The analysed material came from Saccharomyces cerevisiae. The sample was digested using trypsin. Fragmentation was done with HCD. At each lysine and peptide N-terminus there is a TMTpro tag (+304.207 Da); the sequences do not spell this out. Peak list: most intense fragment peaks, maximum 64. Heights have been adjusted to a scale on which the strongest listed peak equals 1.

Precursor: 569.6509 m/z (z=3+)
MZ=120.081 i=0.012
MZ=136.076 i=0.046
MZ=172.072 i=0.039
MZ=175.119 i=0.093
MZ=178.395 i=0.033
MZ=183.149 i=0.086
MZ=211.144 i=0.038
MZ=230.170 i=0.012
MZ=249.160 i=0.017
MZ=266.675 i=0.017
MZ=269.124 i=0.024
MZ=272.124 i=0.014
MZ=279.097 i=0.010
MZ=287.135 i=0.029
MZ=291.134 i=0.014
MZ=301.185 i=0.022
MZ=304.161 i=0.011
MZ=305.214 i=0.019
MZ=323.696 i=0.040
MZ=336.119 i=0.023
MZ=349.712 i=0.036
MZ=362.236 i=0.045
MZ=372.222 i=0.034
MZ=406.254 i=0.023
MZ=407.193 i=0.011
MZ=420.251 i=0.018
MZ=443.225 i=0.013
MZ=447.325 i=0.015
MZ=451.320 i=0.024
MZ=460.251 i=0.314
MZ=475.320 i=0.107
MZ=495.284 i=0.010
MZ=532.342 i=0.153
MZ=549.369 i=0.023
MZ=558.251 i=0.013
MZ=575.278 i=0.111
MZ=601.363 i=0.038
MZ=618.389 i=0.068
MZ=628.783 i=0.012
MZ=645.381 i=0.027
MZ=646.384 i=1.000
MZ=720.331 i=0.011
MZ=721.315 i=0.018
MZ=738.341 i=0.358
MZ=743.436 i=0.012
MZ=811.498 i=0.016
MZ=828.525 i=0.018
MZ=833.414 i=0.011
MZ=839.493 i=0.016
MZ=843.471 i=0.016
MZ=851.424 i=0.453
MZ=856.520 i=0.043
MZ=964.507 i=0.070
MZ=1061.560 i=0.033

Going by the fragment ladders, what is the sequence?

The precursor at m/z 569.6509, charge 3+, has a neutral mass of 1705.931 Da.

Reading from the C-terminal end, the y series starts at water plus a proton (19.018):
y1 175.119: +156.101 = R
y2 304.161: +129.042 = E
y 460.251: +156.090 = tentatively R, or G + V, order unknown
y 575.278: +115.027 = D
y 738.341: +163.063 = Y
y 851.424: +113.083 = L/I
y 964.507: +113.083 = L/I
y 1061.560: +97.053 = P
From the final y ion to the whole peptide (MH+): 645.38 = an unassigned stretch

The b-ion series, read from the N-terminus, with a start of 1.007 (one proton):
b1 362.236: +361.229 = G with the terminal +304.21
b2 475.320: +113.084 = L/I
b3 532.342: +57.022 = G
b4 646.384: +114.042 = N
b5 743.436: +97.052 = P
b6 856.520: +113.084 = L/I

Combined: GLGNPLLYD(156.090 Da)ER. These steps give only the mass of each gap. Any L could be I.

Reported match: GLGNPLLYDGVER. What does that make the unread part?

The gap of 156.090 is GV, calculated 156.090.
Whole peptide: calculated 1705.932 Da, measured 1705.931.

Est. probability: 99%
Identified fragments: 136.076 (imm Y); 172.072 (GN internal); 175.119 (y_1); 183.149 (PL-28 internal); 211.144 (PL internal); 269.124 (GNP internal); 272.124 (DGV internal); 279.097 (YD internal); 287.135 (y_2-17); 304.161 (y_2); 305.214 (whole tag); 336.119 (YDG internal); 362.236 (b_1); 443.225 (y_4-17); 447.325 (a_2); 460.251 (y_4); 475.320 (b_2); 532.342 (b_3); 558.251 (y_5-17); 575.278 (y_5); 618.389 (a_4); 646.384 (b_4); 720.331 (y_6-18); 721.315 (y_6-17); 738.341 (y_6); 743.436 (b_5); 828.525 (a_6); 833.414 (y_7-18); 839.493 (b_6-17); 851.424 (y_7); 856.520 (b_6); 964.507 (y_8); 1061.560 (y_9)